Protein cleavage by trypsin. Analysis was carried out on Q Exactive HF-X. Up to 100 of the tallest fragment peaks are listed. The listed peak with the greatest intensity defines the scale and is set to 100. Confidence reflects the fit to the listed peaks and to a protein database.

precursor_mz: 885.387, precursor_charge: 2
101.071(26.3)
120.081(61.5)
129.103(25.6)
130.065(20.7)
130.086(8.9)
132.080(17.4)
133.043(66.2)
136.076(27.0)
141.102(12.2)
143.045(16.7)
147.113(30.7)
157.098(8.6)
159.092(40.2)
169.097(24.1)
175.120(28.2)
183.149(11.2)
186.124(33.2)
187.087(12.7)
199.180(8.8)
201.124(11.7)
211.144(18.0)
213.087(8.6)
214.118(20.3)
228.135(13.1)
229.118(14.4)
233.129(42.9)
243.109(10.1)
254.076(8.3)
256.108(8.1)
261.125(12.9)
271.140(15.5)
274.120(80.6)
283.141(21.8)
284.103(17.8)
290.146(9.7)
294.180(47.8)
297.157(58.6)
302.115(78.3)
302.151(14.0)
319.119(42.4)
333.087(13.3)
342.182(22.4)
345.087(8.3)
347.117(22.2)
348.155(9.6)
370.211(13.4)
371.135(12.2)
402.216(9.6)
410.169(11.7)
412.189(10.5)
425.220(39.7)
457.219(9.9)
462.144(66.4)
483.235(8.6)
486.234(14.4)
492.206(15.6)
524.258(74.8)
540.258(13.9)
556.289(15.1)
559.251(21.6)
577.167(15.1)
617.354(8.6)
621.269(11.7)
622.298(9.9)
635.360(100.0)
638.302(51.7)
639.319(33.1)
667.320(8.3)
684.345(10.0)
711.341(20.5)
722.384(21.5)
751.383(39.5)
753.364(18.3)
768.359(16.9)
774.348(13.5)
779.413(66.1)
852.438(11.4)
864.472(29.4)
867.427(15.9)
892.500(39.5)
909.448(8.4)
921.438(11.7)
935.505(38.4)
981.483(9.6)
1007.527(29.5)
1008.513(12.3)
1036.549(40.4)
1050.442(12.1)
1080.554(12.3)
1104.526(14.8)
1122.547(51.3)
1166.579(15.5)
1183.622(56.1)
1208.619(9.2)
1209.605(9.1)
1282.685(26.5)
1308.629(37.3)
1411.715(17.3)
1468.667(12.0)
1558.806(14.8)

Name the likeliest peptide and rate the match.
DWC[Carbamidomethyl]WDDLGSPLMFK
Certainty: 99%

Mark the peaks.
  147.113 y1
  294.180 y2
  425.220 y3
  635.360 y5
  722.384 y6
  779.413 y7
  892.500 y8
  1007.527 y9
  1122.547 y10
  1308.629 y11
  1468.667 y12
  302.115 b2
  462.144 b3
  129.103 y1-H2O
  130.086 y1-NH3
  1104.526 y10-H2O
  284.103 b2-H2O
  274.120 a2
  342.182 internal PLM
  577.167 internal C[Carbamidomethyl]WDD
  120.081 immonium F
  133.043 immonium C(cam)
  159.092 immonium W

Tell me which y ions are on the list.
y1, y2, y3, y5, y6, y7, y8, y9, y10, y11 and y12.

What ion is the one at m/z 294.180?
Assignment for m/z 294.180: y2, i.e. the last 2 residues (FK), charge 1+.